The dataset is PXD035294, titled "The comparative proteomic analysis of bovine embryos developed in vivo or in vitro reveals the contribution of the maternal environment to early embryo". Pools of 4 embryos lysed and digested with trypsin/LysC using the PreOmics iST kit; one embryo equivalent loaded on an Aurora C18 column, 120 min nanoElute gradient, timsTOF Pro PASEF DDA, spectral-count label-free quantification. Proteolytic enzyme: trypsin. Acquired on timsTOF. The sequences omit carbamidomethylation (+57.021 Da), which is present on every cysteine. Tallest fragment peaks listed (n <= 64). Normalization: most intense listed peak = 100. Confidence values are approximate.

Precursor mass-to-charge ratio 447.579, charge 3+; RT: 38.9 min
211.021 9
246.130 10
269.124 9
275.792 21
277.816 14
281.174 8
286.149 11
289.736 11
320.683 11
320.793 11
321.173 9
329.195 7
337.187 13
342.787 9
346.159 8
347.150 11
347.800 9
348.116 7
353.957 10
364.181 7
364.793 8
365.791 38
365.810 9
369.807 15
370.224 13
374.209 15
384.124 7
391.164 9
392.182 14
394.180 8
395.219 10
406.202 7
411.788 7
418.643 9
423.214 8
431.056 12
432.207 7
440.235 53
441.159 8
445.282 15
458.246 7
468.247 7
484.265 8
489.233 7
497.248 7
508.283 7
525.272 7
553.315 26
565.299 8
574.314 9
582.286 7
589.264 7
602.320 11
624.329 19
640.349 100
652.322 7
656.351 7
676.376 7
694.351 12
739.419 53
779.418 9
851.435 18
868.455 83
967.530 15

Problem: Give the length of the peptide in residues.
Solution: It has 11 residues.

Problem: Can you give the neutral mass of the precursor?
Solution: From (m/z − 1.00728) × 3 we get 1339.715 Da.

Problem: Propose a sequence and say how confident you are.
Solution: PIYVEVSIHQR
Probability: 0.99

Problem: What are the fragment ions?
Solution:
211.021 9 unassigned
246.130 10 unassigned
269.124 9 unassigned
275.792 21 unassigned
277.816 14 unassigned
281.174 8 unassigned
286.149 11 y2-NH3
289.736 11 unassigned
320.683 11 y5²⁺
320.793 11 unassigned
321.173 9 unassigned
329.195 7 unassigned
337.187 13 unassigned
342.787 9 unassigned
346.159 8 unassigned
347.150 11 unassigned
347.800 9 unassigned
348.116 7 unassigned
353.957 10 unassigned
364.181 7 unassigned
364.793 8 unassigned
365.791 38 unassigned
365.810 9 unassigned
369.807 15 unassigned
370.224 13 unassigned
374.209 15 b3
384.124 7 unassigned
391.164 9 unassigned
392.182 14 YVE internal
394.180 8 unassigned
395.219 10 unassigned
406.202 7 unassigned
411.788 7 unassigned
418.643 9 unassigned
423.214 8 y3-NH3
431.056 12 unassigned
432.207 7 unassigned
440.235 53 y3
441.159 8 unassigned
445.282 15 unassigned
458.246 7 unassigned
468.247 7 unassigned
484.265 8 y8²⁺
489.233 7 unassigned
497.248 7 unassigned
508.283 7 unassigned
525.272 7 unassigned
553.315 26 y4
565.299 8 unassigned
574.314 9 unassigned
582.286 7 unassigned
589.264 7 unassigned
602.320 11 b5
624.329 19 unassigned
640.349 100 y5
652.322 7 unassigned
656.351 7 unassigned
676.376 7 unassigned
694.351 12 unassigned
739.419 53 y6
779.418 9 unassigned
851.435 18 y7-NH3
868.455 83 y7
967.530 15 y8

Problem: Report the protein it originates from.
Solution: Zona pellucida sperm-binding protein 4 (ZP4, Q9BH11), residues 345 to 355.